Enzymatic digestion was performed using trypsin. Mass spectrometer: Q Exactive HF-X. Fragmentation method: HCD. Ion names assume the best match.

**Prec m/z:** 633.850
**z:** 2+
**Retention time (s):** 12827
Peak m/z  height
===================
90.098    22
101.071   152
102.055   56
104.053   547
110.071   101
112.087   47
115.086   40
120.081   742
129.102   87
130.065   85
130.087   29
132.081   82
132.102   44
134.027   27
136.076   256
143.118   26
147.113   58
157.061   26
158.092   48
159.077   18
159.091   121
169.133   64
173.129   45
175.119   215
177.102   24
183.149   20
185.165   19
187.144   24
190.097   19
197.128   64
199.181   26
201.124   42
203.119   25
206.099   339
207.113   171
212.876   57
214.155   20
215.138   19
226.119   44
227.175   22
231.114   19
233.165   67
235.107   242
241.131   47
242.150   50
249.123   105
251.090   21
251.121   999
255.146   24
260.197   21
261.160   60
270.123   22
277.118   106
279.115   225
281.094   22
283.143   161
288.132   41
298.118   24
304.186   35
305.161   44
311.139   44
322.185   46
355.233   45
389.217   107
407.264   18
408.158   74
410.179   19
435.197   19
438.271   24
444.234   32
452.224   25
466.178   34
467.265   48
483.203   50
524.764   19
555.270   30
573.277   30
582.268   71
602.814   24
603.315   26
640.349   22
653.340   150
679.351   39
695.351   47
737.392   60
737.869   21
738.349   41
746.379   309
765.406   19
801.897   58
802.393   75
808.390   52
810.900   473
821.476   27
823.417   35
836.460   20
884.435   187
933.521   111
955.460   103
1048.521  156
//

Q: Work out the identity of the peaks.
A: 147.113 y1; 737.392 y6; 836.460 y7; 933.521 y8; 467.265 y8++; 235.107 b2; 129.102 y1-H2O; 130.087 y1-NH3; 207.113 a2; 438.271 int PVLQ; 640.349 int PVLQMA; 101.071 Imm-Q; 104.053 Imm-M; 120.081 Imm-F; 136.076 Imm-Y

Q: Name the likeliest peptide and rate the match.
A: AYVPVLQMAFK
Posterior probability: 98%

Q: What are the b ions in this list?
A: b2.

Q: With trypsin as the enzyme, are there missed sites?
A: No, none.

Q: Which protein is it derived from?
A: DNA-dependent protein kinase catalytic subunit (PRKDC, A0A5F4W476, Callithrix jacchus), residues 747 to 757.

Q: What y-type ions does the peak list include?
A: y1, y6, y7 and y8.